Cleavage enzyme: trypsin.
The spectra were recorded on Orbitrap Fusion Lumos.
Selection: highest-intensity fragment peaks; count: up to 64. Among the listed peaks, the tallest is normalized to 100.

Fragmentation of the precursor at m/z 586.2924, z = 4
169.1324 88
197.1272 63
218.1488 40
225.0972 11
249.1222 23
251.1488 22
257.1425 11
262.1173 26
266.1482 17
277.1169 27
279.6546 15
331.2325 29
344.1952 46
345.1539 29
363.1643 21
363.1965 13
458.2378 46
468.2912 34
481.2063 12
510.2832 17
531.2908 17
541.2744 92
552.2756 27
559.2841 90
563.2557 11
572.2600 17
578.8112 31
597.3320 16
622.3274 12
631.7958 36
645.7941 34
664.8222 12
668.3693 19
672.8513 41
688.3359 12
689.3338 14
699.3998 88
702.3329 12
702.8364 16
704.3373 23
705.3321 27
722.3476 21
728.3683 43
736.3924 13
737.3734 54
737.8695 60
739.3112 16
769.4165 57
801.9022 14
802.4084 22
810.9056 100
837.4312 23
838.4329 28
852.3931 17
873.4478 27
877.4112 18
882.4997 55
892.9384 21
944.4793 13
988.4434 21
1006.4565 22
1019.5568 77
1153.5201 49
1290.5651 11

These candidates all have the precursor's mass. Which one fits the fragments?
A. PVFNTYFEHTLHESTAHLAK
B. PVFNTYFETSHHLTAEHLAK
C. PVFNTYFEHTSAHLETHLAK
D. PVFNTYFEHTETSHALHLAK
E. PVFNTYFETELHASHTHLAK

PVFNTYFETSHHLTAEHLAK, listed as B. Number of matched b and y ions: 12 for A, 21 for B, 14 for C, 12 for D and 13 for E.

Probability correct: 0.99
Fragment assignments:
  810.9056 y14++
  541.2744 b5-H2O+
  559.2841 b5+
  169.1324 a2+
  1019.5568 y9+
  197.1272 b2+
  737.8695 y13++ M+1
  769.4165 y7+
  882.4997 y8+
  737.3734 y13++
  458.2378 b4+
  344.1952 b3+
  728.3683 y13-H2O++
  672.8513 y12++
  218.1488 y2+
  468.2912 y4+
  578.8112 y10++
  345.1539 int FNT-H2O
  331.2325 y3+
  277.1169 int FE
  262.1173 int FN
  704.3373 b6-H2O+
  249.1222 int FE-CO
  1006.4565 b17++
  251.1488 int HL
  802.4084 y14-H2O++ M+1
  363.1643 int FNT
  722.3476 b6+
  668.3693 y6+
  531.2908 a5+
  510.2832 y9++
  852.3931 b7-NH3+
  597.3320 y5+
  801.9022 y14-H2O++
  622.3274 y11++
  225.0972 int SH
  257.1425 y7+++